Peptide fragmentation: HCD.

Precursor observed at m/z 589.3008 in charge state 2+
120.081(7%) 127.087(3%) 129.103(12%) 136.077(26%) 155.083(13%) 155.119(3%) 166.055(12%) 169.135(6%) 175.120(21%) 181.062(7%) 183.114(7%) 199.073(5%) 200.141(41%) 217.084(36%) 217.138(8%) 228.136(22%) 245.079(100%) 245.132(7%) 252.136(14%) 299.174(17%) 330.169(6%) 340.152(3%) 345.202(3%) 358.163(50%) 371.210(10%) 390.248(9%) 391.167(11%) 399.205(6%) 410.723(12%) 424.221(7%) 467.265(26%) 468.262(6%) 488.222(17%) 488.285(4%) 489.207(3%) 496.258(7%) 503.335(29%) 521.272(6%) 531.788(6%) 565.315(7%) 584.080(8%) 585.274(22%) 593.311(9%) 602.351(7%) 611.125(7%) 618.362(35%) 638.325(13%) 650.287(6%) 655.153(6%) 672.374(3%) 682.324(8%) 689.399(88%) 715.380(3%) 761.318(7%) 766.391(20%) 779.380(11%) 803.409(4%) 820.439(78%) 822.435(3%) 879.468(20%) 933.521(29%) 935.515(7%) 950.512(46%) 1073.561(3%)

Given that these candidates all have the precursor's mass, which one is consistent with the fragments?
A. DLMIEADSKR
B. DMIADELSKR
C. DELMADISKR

C, namely DELMADISKR. Ion types: b and y; matched: 3 for A, 4 for B and 14 for C.

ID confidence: 99%
Peaks accounted for:
175.120,y1
217.084,a2
217.138,internal-LM-CO
245.079,b2
245.132,internal-LM
330.169,a3
340.152,b3-H2O
345.202,y6²⁺
358.163,b3
390.248,y3
410.723,y7²⁺
467.265,y8²⁺
489.207,b4
503.335,y4
531.788,y9²⁺
618.362,y5
672.374,y6-NH3
689.399,y6
803.409,y7-NH3
820.439,y7
933.521,y8